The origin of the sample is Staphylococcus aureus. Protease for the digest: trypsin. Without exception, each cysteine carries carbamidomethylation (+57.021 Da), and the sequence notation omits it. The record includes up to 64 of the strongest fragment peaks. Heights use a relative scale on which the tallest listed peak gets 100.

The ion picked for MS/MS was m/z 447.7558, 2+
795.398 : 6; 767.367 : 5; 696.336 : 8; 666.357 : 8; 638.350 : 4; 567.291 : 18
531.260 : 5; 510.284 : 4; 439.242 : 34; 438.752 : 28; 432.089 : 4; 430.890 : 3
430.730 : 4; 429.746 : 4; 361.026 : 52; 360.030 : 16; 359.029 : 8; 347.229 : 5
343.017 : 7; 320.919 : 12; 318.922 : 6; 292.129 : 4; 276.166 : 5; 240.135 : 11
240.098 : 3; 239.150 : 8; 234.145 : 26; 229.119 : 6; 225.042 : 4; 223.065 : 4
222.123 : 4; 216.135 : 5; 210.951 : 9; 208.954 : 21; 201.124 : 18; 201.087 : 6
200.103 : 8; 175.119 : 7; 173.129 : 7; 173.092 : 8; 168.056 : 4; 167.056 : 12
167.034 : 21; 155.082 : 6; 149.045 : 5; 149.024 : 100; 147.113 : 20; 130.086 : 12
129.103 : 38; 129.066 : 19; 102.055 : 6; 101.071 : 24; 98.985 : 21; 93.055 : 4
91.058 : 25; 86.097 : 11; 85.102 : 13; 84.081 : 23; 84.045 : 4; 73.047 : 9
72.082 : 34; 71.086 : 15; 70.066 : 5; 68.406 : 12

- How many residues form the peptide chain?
  The peptide has 7 residues.

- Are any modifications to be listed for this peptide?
  None.

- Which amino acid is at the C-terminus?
  K = lysine.

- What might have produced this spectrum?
    QKQYISK	very high, 98%

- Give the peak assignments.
  Q-NH3 immonium = 84.045 | K-NH3 immonium = 84.081 | L/I immonium = 86.097 | a1+ = 101.071 | y1-H2O+ = 129.103 | y1-NH3+ = 130.086 | y1+ = 147.113 | y2-H2O+ = 216.135 | y2+ = 234.145 | b2-H2O+ = 239.150 | b2-NH3+ = 240.135 | y3+ = 347.229 | prec-H2O++ = 438.752 | prec-NH3++ = 439.242 | b4-NH3+ = 531.260 | y5+ = 638.350
Probable second peptide in the scan: GAAEQYTR/2 at m/z 448.22, with b2+ = 129.066 | y1+ = 175.119 | b3+ = 200.103 | y2+ = 276.166 | y4+ = 567.291 | y5+ = 696.336 | y6+ = 767.367